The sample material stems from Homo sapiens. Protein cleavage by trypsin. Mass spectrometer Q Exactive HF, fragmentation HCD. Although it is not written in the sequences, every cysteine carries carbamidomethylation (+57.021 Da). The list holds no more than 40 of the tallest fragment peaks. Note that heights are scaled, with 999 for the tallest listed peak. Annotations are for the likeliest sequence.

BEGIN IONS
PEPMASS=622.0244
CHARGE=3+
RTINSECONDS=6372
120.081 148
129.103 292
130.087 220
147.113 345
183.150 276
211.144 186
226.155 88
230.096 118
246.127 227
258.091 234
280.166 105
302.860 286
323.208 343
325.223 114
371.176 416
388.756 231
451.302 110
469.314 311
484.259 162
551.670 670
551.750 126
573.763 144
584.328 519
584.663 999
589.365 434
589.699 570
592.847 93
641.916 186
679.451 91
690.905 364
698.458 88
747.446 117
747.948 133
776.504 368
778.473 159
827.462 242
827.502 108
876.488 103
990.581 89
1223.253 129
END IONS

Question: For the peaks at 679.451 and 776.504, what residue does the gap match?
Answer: The gap is 97.053, which matches proline (P), residue mass 97.053.

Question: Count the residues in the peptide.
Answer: 16 residues in total.

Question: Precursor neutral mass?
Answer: 1863.051 Da [(m/z − 1.00728) × 3].

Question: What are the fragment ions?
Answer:
y1 147.113
y4 469.314
y6 679.451
y7 776.504
y7^2 388.756
y10^2 592.847
y12^2 690.905
y13^2 747.446
y14^2 827.462
b2 211.144
b3 371.176
b4 484.259
y1-H2O 129.103
y1-NH3 130.087
y4-H2O 451.302
y10-NH3^2 584.328
y12-H3PO4^2 641.916
y13-H3PO4^2 698.458
y14-H3PO4^2 778.473
b9-H3PO4 990.581
a2 183.150
precursor-H3PO4^3 589.365
internal PK 226.155
internal PC-CO 230.096
internal PC 258.091
internal PPK 323.208
internal PVK 325.223
precursor-H3PO4^3 iso1 589.699
y13^2 iso1 747.948

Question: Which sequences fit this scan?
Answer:
#1 LPCLPVKLS(+79.97)PPLPPKK (high, 99%)

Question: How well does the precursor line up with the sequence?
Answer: The calculated m/z is 622.0225, so the error is +3.0 ppm.

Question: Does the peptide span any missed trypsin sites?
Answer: It contains 2, located after K7 and K15.

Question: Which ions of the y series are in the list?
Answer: y1, y4, y6, y7, y10, y12, y13 and y14.

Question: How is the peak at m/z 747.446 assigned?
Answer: Peak m/z 747.446 -> y13^2: the last 13 residues (LPVKLSPPLPPKK), charge 2+.